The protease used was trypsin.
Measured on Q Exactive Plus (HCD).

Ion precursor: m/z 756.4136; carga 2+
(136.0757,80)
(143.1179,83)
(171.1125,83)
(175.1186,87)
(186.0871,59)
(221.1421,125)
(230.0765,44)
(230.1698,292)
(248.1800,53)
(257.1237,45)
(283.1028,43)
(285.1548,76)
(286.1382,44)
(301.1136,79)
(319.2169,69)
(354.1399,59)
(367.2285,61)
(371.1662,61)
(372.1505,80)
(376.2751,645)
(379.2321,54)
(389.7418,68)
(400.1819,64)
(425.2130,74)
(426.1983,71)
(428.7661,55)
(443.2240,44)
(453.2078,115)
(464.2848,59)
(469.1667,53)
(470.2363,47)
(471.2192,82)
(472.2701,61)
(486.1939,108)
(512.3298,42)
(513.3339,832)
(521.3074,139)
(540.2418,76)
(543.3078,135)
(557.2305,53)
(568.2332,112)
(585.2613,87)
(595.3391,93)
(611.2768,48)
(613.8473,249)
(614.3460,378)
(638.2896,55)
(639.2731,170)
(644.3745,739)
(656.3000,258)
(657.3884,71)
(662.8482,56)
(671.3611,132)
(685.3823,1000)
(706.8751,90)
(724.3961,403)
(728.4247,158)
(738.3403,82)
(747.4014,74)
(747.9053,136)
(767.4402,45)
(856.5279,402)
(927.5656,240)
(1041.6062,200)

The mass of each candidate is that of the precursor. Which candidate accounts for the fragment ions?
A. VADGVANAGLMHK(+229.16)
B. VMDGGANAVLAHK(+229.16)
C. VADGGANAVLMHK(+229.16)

C (VADGGANAVLMHK(+229.16)).

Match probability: 99%
Annotated peaks:
143.1179	a2
171.1125	b2
186.0871	internal-AN
230.0765	internal-DGG
230.1698	tag ion
257.1237	internal-ANA
285.1548	internal-NAV
286.1382	b3
301.1136	internal-ADGG
376.2751	y1
400.1819	b5
443.2240	a6
453.2078	b6-H2O
464.2848	y6 2+
471.2192	b6
513.3339	y2
521.3074	y7 2+
568.2332	b7-NH3
585.2613	b7
613.8473	y10 2+
614.3460	y10 2+ iso1
638.2896	b8-H2O
639.2731	b8-NH3
644.3745	y3
656.3000	b8
662.8482	y11-NH3 2+
671.3611	y11 2+
706.8751	y12 2+
738.3403	b9-NH3
747.4014	prec-H2O 2+
747.9053	prec-NH3 2+
856.5279	y5
927.5656	y6
1041.6062	y7